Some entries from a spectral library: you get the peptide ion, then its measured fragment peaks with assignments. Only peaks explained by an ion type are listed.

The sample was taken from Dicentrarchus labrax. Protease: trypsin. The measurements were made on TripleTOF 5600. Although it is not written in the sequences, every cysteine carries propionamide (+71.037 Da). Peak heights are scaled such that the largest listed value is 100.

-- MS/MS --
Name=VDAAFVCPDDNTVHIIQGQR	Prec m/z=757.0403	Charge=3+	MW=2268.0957
Product m/z & norm. int. & assignment \\
120.082 & 7 & imm(F) \\
215.104 & 29 & b2 \\
242.151 & 60 & int(IQ) \\
247.142 & 7 & int(FV) \\
258.108 & 19 & int(DAA) \\
286.138 & 39 & b3 \\
357.176 & 21 & b4 \\
360.197 & 15 & y3 \\
387.133 & 5 & int(CPD) \\
421.188 & 8 & int(FVC) \\
486.234 & 10 & b5-18 \\
488.261 & 13 & y4 \\
502.162 & 5 & int(CPDD) \\
504.244 & 34 & b5 \\
601.340 & 37 & y5 \\
603.316 & 17 & b6 \\
632.314 & 5 & y11-17^2 \\
642.273 & 7 & int(PDDNTV) \\
714.427 & 32 & y6 \\
746.881 & 72 & y13^2 \\
777.356 & 8 & b7 \\
824.887 & 4 & y14-18^2 \\
825.395 & 13 & y14-17^2 \\
851.486 & 58 & y7 \\
950.551 & 17 & y8 \\
1051.617 & 6 & y9 \\
1148.633 & 5 & y10-17 \\
1165.652 & 9 & y10 \\
1280.680 & 9 & y11 \\
1395.695 & 7 & y12 \\
1492.749 & 48 & y13 \\
1666.796 & 100 & y14 \\
1765.854 & 44 & y15 \\
1912.937 & 32 & y16 \\
1983.978 & 10 & y17 \\
2055.020 & 8 & y18 \\
2269.110 & 11 & precursor \\
Estimated confidence: secure, 99%

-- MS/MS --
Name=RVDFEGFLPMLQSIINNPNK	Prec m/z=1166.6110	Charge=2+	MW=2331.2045
Product m/z & norm. int. & assignment \\
147.115 & 3 & y1 \\
212.103 & 5 & int(NP) \\
229.102 & 3 & int(PM) \\
244.130 & 2 & y2-17 \\
256.179 & 4 & b2 \\
261.157 & 5 & y2 \\
329.184 & 2 & int(LQS) \\
340.197 & 3 & y3-18 \\
341.188 & 9 & y3-17 \\
342.177 & 4 & int(INN) \\
358.209 & 27 & y3 \\
371.201 & 14 & b3 \\
455.230 & 6 & y4-17 \\
470.243 & 5 & int(PMLQ) \\
472.248 & 6 & y4 \\
569.272 & 5 & y5-17 \\
586.299 & 12 & y5 \\
630.284 & 3 & b5-17 \\
647.312 & 10 & b5 \\
653.349 & 3 & b11^2 \\
682.339 & 3 & y6-17 \\
699.373 & 6 & y6 \\
704.328 & 3 & b6 \\
851.395 & 11 & b7 \\
899.494 & 5 & y8 \\
936.499 & 10 & a8 \\
964.493 & 33 & b8 \\
1027.557 & 3 & y9 \\
1123.605 & 4 & y10-17 \\
1192.576 & 9 & b10 \\
1305.668 & 10 & b11 \\
1351.709 & 3 & y12-17 \\
1368.730 & 6 & y12 \\
1433.727 & 4 & b12 \\
1481.801 & 2 & y13 \\
2332.212 & 100 & precursor \\
Estimated confidence: secure, 99%

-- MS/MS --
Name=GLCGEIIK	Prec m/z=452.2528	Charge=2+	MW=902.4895
Product m/z & norm. int. & assignment \\
129.103 & 3 & y1-18 \\
130.086 & 4 & y1-17 \\
143.118 & 58 & a2 \\
147.114 & 7 & y1 \\
171.114 & 22 & b2 \\
260.197 & 14 & y2 \\
317.166 & 3 & a3 \\
345.160 & 21 & b3 \\
361.118 & 39 & int(CGE) \\
373.280 & 11 & y3 \\
443.244 & 4 & precursor-18^2 \\
474.201 & 22 & int(LCGE) \\
502.322 & 5 & y4 \\
559.343 & 89 & y5 \\
644.305 & 5 & b6 \\
715.377 & 3 & y6-18 \\
733.392 & 40 & y6 \\
757.388 & 9 & b7 \\
846.479 & 6 & y7 \\
903.498 & 100 & precursor \\
Estimated confidence: secure, 99%

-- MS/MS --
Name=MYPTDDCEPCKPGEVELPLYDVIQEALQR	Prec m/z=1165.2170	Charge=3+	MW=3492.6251
Product m/z & norm. int. & assignment \\
136.074 & 4 & imm(Y) \\
175.120 & 7 & y1 \\
267.117 & 70 & a2 \\
284.125 & 15 & int(PGE) \\
295.110 & 24 & b2 \\
324.228 & 5 & int(LPL) \\
400.199 & 37 & int(PCK) \\
416.267 & 10 & y3 \\
429.162 & 41 & int(PTDD) \\
487.296 & 21 & y4 \\
489.235 & 22 & int(PLYD) \\
516.179 & 5 & int(DCEP) \\
588.306 & 12 & int(PLYDV) \\
616.345 & 16 & y5 \\
625.321 & 18 & int(PGEVEL) \\
683.320 & 14 & int(PCKPGE) \\
723.261 & 6 & b6 \\
727.368 & 7 & y6-17 \\
732.250 & 50 & int(PTDDCE) \\
744.393 & 53 & y6 \\
857.487 & 83 & y7 \\
956.556 & 51 & y8 \\
968.899 & 11 & b16^2 \\
1026.364 & 35 & b8 \\
1071.570 & 78 & y9 \\
1226.124 & 6 & y21-17^2 \\
1234.643 & 100 & y10 \\
1290.661 & 5 & y22-17^2 \\
1297.432 & 6 & b10 \\
1347.733 & 34 & y11 \\
1386.190 & 11 & y23^2 \\
1425.554 & 18 & b11 \\
1426.765 & 17 & y12-18 \\
1444.778 & 50 & y12 \\
1557.864 & 11 & y13 \\
2069.108 & 19 & y18 \\
2886.410 & 7 & y24 \\
3199.519 & 20 & y27 \\
Estimated confidence: secure, 99%

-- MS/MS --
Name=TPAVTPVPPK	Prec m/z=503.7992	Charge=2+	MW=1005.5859
Product m/z & norm. int. & assignment \\
129.102 & 44 & y1-18 \\
181.096 & 22 & b2-18 \\
270.148 & 33 & b3 \\
341.216 & 100 & y3 \\
470.255 & 44 & b5 \\
537.339 & 56 & y5 \\
638.385 & 78 & y6 \\
666.375 & 89 & b7 \\
808.497 & 67 & y8 \\
905.546 & 72 & y9 \\
Estimated confidence: secure, 99%

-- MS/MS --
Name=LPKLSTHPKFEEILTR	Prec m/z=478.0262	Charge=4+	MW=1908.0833
Product m/z & norm. int. & assignment \\
120.082 & 3 & imm(F) \\
276.163 & 27 & y2 \\
339.240 & 5 & b3 \\
389.253 & 59 & y3 \\
502.341 & 16 & y4 \\
507.625 & 6 & b13^3 \\
566.981 & 6 & y14^3 \\
631.354 & 22 & b11-17^2 \\
742.400 & 6 & y6-18 \\
907.474 & 14 & y7 \\
1132.647 & 16 & y9 \\
1407.751 & 16 & b12 \\
1457.770 & 6 & y12 \\
1795.983 & 18 & y15 \\
1909.094 & 100 & precursor \\
Estimated confidence: secure, 99%